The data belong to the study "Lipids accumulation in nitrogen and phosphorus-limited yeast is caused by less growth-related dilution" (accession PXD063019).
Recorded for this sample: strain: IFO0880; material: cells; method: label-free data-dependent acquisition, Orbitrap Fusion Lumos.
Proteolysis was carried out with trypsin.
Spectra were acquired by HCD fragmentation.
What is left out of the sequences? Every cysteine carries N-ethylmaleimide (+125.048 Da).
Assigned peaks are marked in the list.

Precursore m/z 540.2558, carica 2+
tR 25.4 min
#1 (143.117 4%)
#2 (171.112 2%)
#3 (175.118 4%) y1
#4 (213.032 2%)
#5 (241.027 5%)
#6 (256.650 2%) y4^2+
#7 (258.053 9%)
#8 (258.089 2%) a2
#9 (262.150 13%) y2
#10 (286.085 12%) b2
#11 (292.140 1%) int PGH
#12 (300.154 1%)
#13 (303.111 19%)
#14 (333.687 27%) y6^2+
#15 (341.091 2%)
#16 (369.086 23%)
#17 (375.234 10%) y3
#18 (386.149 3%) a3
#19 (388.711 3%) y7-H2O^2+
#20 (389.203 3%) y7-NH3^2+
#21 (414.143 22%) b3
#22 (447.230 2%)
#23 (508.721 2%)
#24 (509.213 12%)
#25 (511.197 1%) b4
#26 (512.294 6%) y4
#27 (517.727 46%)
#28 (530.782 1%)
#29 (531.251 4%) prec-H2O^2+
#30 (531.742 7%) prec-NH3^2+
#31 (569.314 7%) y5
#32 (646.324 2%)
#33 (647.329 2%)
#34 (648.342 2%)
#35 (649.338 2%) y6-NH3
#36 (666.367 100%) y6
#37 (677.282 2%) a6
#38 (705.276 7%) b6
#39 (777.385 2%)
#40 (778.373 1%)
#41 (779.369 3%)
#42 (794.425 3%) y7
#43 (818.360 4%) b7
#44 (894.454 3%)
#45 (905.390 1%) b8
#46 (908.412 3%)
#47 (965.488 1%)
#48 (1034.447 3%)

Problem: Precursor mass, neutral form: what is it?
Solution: First m/z − 1.00728, then × 2: 1078.497 Da.

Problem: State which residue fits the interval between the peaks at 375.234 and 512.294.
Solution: It works out to 137.060, which fits histidine (H) (residue mass 137.059).

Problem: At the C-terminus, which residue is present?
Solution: Residue: arginine (R).

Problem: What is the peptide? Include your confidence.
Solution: CGQPGHISR, almost certain

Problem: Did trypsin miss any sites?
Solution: Missed cleavages: none.

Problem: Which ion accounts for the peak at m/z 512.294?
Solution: The peak at m/z 512.294 is assigned to y4, which represents the last 4 residues (HISR), charge 1+.

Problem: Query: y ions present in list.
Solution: y1, y2, y3, y4, y5, y6 and y7.

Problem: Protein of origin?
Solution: Cellular nucleic acid-binding protein (Rt10032_c18g6034, A0A511KNS6, Rhodotorula toruloides), residues 135 to 143 (other genes whose proteins hold it: 3).